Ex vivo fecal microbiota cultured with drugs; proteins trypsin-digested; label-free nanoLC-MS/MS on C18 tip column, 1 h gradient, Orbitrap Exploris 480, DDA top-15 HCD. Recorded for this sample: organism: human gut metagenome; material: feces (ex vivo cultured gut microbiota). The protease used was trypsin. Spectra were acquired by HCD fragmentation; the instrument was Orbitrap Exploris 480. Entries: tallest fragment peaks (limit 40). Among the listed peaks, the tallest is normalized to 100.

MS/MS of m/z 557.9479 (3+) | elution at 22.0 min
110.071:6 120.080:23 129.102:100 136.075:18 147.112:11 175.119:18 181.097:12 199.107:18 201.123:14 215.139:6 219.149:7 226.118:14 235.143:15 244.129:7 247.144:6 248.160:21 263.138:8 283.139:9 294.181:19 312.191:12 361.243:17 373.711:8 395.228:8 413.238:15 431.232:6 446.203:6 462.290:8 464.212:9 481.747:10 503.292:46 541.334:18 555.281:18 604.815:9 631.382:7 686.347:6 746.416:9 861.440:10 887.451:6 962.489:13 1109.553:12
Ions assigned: {"immonium F": 120.080, "immonium Y": 136.075, "y1": 175.119, "int. SI": 201.123, "int. VF-CO": 219.149, "int. YV-CO": 235.143, "int. DK": 244.129, "int. VF": 247.144, "int. YV": 263.138, "b3-H2O": 283.139, "y7++": 373.711, "b4-H2O": 446.203, "b4": 464.212, "y9++": 481.747, "y5": 503.292, "y10++": 555.281, "y11++": 604.815, "y6": 631.382, "y12++": 686.347, "y7": 746.416, "y8": 861.440, "y9": 962.489, "y10": 1109.553}
Sequence: GDKYVFTDDKGASIR
How sure: very high
PTMs: none; Monoisotopic mass: 1670.8264 Da; Error: -2.7 ppm; Bonds covered: 9 of 14; Observed mass: 1670.822 Da; Order taken from the database: G1-K3, G11-I14